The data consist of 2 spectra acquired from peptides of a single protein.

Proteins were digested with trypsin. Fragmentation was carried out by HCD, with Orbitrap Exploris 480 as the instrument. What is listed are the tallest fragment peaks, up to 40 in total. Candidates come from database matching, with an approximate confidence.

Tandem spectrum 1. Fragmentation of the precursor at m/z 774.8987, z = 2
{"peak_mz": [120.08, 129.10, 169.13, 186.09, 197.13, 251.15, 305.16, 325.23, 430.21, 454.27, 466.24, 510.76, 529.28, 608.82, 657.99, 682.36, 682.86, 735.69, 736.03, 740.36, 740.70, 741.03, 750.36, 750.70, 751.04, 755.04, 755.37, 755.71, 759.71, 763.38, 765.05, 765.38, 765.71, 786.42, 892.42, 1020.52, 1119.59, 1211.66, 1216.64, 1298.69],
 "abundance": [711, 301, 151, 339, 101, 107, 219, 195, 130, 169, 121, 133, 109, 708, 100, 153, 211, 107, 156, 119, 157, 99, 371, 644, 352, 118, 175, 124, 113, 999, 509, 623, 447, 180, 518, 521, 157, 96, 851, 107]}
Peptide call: GGAFPVKEPAEAYGR
Posterior probability: 99%
Labelled peaks:
- 466.24: y4
- 763.38: y7
- 892.42: y8
- 1020.52: y9
- 510.76: y9²⁺
- 1119.59: y10
- 1216.64: y11
- 608.82: y11²⁺
- 682.36: y12²⁺
- 186.09: b3
- 430.21: b5
- 529.28: b6
- 786.42: b8
- 169.13: int. PV-CO
- 197.13: int. PV
- 325.23: int. PVK
- 454.27: int. PVKE
- 120.08: immonium F
- 682.86: y12²⁺ 13C

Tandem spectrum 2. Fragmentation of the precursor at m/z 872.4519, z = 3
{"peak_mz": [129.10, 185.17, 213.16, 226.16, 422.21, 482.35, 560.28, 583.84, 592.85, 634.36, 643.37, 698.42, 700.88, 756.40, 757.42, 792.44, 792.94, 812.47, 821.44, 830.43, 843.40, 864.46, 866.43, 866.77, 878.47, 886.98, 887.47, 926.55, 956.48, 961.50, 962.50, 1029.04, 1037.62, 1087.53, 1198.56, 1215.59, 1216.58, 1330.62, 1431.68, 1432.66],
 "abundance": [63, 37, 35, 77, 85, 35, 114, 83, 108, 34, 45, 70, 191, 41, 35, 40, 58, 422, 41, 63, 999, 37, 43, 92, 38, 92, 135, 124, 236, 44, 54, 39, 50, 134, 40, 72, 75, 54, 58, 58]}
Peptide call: LVLRSENPKFTDQMLPADNAAER
Posterior probability: 99%
Labelled peaks:
- 560.28: y5
- 843.40: y8
- 422.21: y8²⁺
- 956.48: y9
- 1087.53: y10
- 1215.59: y11
- 1330.62: y12
- 1431.68: y13
- 213.16: b2
- 482.35: b4
- 698.42: b6
- 812.47: b7
- 1037.62: b9
- 592.85: b10²⁺
- 643.37: b11²⁺
- 700.88: b12²⁺
- 830.43: b14²⁺
- 886.98: b15²⁺
- 1198.56: y11-NH3
- 583.84: b10-H2O²⁺
- 634.36: b11-H2O²⁺
- 756.40: b13-NH3²⁺
- 821.44: b14-H2O²⁺
- 878.47: b15-NH3²⁺
- 962.50: b17-NH3²⁺
- 185.17: a2
- 866.77: parent-NH3³⁺
- 226.16: int. PK
- 1216.58: y11 13C

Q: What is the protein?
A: Phage repressor protein (C3Y92_11350, A0A4P6HKM5, Solidesulfovibrio carbinolicus).

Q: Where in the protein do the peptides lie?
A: GGAFPVKEPAEAYGR (86-100), LVLRSENPKFTDQMLPADNAAER (200-222).

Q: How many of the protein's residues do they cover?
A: The peptides include 38 of the 234 residues of the protein (16%).